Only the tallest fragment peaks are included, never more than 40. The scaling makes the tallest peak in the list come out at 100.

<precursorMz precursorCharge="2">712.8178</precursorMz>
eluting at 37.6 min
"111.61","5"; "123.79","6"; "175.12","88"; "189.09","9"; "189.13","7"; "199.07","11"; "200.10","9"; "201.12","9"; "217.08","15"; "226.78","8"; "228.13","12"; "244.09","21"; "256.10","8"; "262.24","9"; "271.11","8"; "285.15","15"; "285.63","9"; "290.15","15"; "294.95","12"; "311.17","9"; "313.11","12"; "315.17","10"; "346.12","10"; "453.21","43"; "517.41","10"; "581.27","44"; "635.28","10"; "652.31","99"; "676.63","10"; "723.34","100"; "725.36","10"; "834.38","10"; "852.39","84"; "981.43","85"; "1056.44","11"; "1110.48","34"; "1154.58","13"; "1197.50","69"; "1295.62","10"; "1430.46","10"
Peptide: GGISEEEAAQYDR, 99%
Elemental formula: C58H89N17O25; Calculated mass: 1423.6216 Da; Precursor mass error: -0.4 ppm; Matched intensity: 75%; Bond coverage: 10 of 12; Neutral mass: 1423.621 Da; Residues whose order the peaks leave open: G1-I3
Peak identities:
mz,ion
723.34,y6
652.31,y5
175.12,y1
981.43,y8
852.39,y7
1197.50,y10
581.27,y4
453.21,y3
217.08,int SE
290.15,y2
228.13,b3
199.07,int SE-H2O
635.28,y5-NH3
315.17,b4
834.38,y7-H2O
189.09,int SE-CO
200.10,int AQ
201.12,int IS

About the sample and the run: Organism of origin: Homo sapiens. These are HCD spectra.